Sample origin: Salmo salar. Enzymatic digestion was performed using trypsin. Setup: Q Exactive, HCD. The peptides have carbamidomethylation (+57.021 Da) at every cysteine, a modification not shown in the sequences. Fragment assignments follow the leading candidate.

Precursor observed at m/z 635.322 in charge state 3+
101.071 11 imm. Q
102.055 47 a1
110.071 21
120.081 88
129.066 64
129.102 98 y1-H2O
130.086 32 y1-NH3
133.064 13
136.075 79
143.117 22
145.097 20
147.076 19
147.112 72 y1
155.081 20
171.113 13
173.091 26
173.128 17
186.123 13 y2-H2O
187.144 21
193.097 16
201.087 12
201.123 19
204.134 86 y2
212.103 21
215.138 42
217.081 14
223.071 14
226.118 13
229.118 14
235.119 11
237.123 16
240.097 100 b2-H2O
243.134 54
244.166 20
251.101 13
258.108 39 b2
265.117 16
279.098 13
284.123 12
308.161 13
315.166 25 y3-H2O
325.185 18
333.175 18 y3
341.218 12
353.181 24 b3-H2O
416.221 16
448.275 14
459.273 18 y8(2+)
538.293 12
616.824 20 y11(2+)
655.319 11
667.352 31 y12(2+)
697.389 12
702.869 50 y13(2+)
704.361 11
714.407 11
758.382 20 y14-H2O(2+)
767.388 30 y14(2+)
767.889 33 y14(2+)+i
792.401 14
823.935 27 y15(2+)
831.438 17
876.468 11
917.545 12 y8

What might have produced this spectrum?
EQLEATAEDLRTTLEGK (confidence 99%)

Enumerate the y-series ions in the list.
y1, y2, y3, y8, y11, y12, y13, y14 and y15.

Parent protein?
Apolipoprotein Eb (LOC106605689, A0A1S3RXT3), residues 269 to 285 (other genes whose proteins hold it: 1).

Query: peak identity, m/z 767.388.
The ion observed at m/z 767.388 is y14(2+). It represents the last 14 residues (EATAEDLRTTLEGK), charge 2+.

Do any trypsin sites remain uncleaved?
Missed sites: 1, after R11.